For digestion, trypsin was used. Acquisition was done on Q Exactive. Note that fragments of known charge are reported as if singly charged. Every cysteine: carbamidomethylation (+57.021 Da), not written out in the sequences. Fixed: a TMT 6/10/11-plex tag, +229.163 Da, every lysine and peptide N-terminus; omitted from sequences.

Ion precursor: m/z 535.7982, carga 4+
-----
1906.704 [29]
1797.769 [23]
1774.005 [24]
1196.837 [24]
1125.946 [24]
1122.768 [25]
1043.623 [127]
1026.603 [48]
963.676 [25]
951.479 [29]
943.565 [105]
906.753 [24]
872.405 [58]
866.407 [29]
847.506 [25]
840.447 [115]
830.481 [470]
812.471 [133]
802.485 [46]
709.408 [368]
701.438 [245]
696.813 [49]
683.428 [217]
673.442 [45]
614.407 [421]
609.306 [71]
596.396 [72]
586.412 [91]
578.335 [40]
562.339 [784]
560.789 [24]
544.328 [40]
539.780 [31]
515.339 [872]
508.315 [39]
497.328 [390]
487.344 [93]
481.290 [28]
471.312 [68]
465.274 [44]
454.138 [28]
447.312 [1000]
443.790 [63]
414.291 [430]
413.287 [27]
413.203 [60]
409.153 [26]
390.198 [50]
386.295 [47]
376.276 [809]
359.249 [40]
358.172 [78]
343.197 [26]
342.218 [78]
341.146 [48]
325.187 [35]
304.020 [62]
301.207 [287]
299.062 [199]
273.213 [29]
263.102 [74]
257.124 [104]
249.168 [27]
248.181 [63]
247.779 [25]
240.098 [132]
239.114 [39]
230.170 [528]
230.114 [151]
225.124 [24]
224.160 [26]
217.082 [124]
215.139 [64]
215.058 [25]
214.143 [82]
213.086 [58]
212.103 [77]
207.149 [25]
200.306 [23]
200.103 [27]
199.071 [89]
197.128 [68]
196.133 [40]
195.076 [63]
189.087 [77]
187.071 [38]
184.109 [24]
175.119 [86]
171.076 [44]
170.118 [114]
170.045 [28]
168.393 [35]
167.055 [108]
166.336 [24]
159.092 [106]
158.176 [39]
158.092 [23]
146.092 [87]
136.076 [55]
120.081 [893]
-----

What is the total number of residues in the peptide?
Peptide length = 15 residues.

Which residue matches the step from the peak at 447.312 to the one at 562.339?
The separation is 115.027, consistent with aspartate (D) at residue mass 115.027.

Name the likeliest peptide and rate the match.
ALTVSELTQQMFDAK (0.99)

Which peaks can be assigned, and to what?
376.276 = y1; 447.312 = y2; 224.160 = y2²⁺; 562.339 = y3; 709.408 = y4; 840.447 = y5; 301.207 = b1; 414.291 = b2; 515.339 = b3; 614.407 = b4; 701.438 = b5; 830.481 = b6; 943.565 = b7; 359.249 = y1-NH3; 544.328 = y3-H2O; 951.479 = y6-NH3; 539.780 = y7-H2O²⁺; 497.328 = b3-H2O; 596.396 = b4-H2O; 683.428 = b5-H2O; 812.471 = b6-H2O; 1026.603 = b8-H2O; 273.213 = a1; 386.295 = a2; 487.344 = a3; 586.412 = a4; 673.442 = a5; 802.485 = a6; 187.071 = internal DA; 189.087 = internal SE-CO; 197.128 = internal LT-H2O; 199.071 = internal SE-H2O; 212.103 = internal TQ-H2O; 215.139 = internal LT; 217.082 = internal SE; 230.114 = internal TQ; 257.124 = internal QQ; 263.102 = internal FD; 325.187 = internal LTQ-H2O; 343.197 = internal LTQ; 358.172 = internal TQQ; 120.081 = imm(F); 230.170 = whole tag

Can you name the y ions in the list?
y1, y2, y3, y4 and y5.

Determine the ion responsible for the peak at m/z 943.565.
Identity of m/z 943.565: b7 - the first 7 residues (ALTVSEL), charge 1+.